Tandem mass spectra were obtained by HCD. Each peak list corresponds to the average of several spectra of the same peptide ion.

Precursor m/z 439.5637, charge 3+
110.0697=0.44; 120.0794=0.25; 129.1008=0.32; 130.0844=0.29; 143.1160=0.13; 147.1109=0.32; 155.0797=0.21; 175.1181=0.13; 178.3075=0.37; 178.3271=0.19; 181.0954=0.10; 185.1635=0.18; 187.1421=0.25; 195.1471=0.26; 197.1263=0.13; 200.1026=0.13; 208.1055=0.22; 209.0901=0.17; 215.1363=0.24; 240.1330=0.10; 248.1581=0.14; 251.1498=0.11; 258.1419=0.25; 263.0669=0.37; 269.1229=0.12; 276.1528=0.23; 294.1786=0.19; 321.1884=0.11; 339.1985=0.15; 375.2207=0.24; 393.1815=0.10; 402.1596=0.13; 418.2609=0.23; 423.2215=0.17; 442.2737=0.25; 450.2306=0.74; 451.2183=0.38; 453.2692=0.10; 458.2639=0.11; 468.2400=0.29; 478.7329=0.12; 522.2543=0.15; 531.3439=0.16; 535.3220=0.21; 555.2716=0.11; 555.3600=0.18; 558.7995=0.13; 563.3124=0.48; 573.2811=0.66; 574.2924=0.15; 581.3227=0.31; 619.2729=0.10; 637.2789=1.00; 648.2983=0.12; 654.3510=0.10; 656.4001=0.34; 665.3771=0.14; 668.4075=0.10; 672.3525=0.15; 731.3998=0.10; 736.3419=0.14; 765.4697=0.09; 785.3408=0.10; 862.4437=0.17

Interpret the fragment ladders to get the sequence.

At charge 3+, a precursor m/z of 439.5637 gives a neutral mass of 1315.669 Da.

In the y series, reading runs from the C-terminus and begins at water plus a proton (19.018):
y1 147.1109: +128.0931 = K
y2 276.1528: +129.0419 = E
y3 375.2207: +99.0679 = V
y4 522.2543: +147.0336 = M(+15.99)
y5 637.2789: +115.0246 = D
y6 736.3419: +99.0630 = V
Delta mass, final y ion to intact peptide (MH+): 580.33 = an unread stretch

b ladder as read from the N-terminus, with a proton (1.007) as the base:
b? 339.1985: +338.1912 = an unread stretch
b? 468.2400: +129.0415 = E
b? 581.3227: +113.0827 = L/I

That gives [338.1912 Da]ELVDM(ox)VEK; these steps do not settle the rest. Leu and Ile weigh the same, so both are written L.

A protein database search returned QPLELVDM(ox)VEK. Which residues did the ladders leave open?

QPL accounts for the 338.1912 gap (calc. 338.195).
Total: 1315.669 Da calculated, 1315.669 Da from the precursor.

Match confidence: confident, 99%
Annotation:
- y1-H2O, 129.10
- y1-NH3, 130.08
- y1, 147.11
- b2-H2O, 208.11
- b2-NH3, 209.09
- y2-H2O, 258.14
- y2, 276.15
- b3-H2O, 321.19
- b3, 339.20
- y3, 375.22
- b4-H2O, 450.23
- b4-NH3, 451.22
- internal PLEL, 453.27
- b4, 468.24
- y4, 522.25
- b5-H2O, 563.31
- y5-CH4SO, 573.28
- y5-CH4SO+i, 574.29
- b5, 581.32
- y5-H2O, 619.27
- y5, 637.28
- y6-CH4SO, 672.35
- y6, 736.34